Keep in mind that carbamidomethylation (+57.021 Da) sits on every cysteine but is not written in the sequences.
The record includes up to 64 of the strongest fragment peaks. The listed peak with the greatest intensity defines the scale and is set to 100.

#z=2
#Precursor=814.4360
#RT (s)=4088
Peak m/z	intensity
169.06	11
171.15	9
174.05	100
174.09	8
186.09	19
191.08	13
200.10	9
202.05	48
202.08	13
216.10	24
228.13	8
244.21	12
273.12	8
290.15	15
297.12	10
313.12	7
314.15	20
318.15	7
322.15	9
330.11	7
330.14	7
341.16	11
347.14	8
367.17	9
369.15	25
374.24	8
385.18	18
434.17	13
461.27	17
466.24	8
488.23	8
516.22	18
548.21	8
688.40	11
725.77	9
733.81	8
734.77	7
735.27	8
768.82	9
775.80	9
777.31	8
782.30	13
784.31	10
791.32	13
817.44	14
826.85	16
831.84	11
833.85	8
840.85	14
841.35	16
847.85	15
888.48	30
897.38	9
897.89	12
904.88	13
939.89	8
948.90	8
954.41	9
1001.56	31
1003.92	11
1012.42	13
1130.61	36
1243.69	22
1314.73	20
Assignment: GQQALELAENISGGIK
Match probability: 99%
Other contenders: n/a
Formula: C69H118N20O25 | Mass error: -0.2 ppm | Backbone bonds with an ion: 10 of 15 | Protein: Long-chain-fatty-acid--CoA ligase, putative (EHI_029050, C4M4W9) | Precursor neutral mass: 1626.857 Da | Residues whose order the peaks leave open: G1-Q2, N10-I11, G13-K16
Fragment matches: y11 (1130.61) | y10 (1001.56) | y9 (888.48) | y12 (1243.69) | b3 (314.15) | y13 (1314.73) | b2 (186.09) | b4 (385.18) | y5 (461.27) | y8 (817.44) | int. SGG (202.08) | y7 (688.40) | b2-NH3 (169.06) | b3-NH3 (297.12) | b4-H2O (367.17) | int. GGI (228.13) | y4 (374.24)

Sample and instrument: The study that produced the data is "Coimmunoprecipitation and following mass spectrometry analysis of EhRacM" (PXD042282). The sample was prepared from Entamoeba histolytica HM-1:IMSS. Conditions of this sample: strain: HM-1:IMSS; material: trophozoites; genotype: HA-EhRacM overexpression; treatment: DSP crosslinking; medium: BIS medium; extract: anti-HA co-immunoprecipitation eluate. Digested with trypsin. Mass spectrometer: Orbitrap Fusion Lumos.